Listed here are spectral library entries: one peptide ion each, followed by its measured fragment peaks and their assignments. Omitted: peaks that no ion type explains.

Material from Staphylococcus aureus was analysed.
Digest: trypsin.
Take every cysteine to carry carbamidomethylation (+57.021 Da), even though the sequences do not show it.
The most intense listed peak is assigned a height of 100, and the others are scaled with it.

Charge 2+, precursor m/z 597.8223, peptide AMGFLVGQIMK
> 84.045,13 = immonium Q-NH3
> 84.081,25 = immonium K-NH3
> 86.097,57 = immonium L/I
> 101.071,15 = immonium Q
> 104.053,29 = immonium M
> 120.081,49 = immonium F
> 129.102,45 = y1-H2O
> 130.086,13 = y1-NH3
> 147.113,20 = y1
> 175.090,100 = a2
> 177.102,16 = int GF-CO
> 186.088,8 = int GQ
> 203.085,45 = b2
> 205.098,14 = int GF
> 260.106,40 = b3
> 278.154,19 = y2
> 299.172,13 = int GQI
> 318.182,20 = int GFL
> 336.136,11 = int MGF
> 391.238,18 = y3
> 398.240,11 = int LVGQ
> 576.317,67 = y5
> 675.385,64 = y6
> 788.470,57 = y7
> 935.531,18 = y8
> 992.560,68 = y9
Chance of being right: 99%

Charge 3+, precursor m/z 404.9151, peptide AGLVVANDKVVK
> 84.081,54 = immonium K-NH3
> 86.097,89 = immonium L/I
> 129.066,9 = b2
> 129.102,100 = y1-H2O
> 130.087,22 = y1-NH3
> 147.113,26 = y1
> 242.149,8 = b3
> 270.182,7 = int GLV
> 387.230,15 = y7 2+
> 436.764,22 = y8 2+
> 486.299,9 = y9 2+
> 702.421,11 = y6
> 773.452,29 = y7
> 872.521,11 = y8
Chance of being right: 99%

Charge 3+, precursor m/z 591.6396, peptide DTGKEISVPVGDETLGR
> 169.134,43 = int VP-CO
> 175.119,5 = y1
> 186.124,5 = int GK
> 189.087,3 = a2
> 197.129,18 = int VP
> 217.082,4 = b2
> 232.142,4 = y2
> 254.150,5 = int PVG
> 345.225,4 = y3
> 369.176,6 = int PVGD
> 384.188,3 = b4-H2O
> 402.199,3 = b4
> 446.272,13 = y4
> 472.246,55 = y9 2+
> 513.230,3 = b5-H2O
> 531.240,8 = b5
> 575.315,20 = y5
> 626.316,3 = b6-H2O
> 644.326,9 = b6
> 690.341,14 = y6
> 713.349,15 = b7-H2O
> 729.357,4 = y7-H2O
> 731.358,15 = b7
> 747.364,100 = y7
> 802.434,4 = a8
> 812.415,13 = b8-H2O
> 830.427,32 = b8
> 846.432,37 = y8
> 943.486,50 = y9
Chance of being right: 99%

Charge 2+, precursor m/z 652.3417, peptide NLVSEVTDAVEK
> 102.055,3 = immonium E
> 129.103,38 = y1-H2O
> 147.113,8 = y1
> 187.108,6 = int VS
> 200.140,100 = a2
> 228.134,52 = b2
> 258.146,5 = y2-H2O
> 276.154,6 = y2
> 309.192,3 = b3-H2O
> 310.176,6 = b3-NH3
> 316.151,3 = int VSE
> 327.203,30 = b3
> 375.222,7 = y3
> 446.261,9 = y4
> 561.288,6 = y5
> 662.337,16 = y6
> 761.401,10 = y7
> 872.443,8 = y8-H2O
> 890.450,9 = y8
> 977.479,70 = y9
> 1076.552,42 = y10
Chance of being right: 99%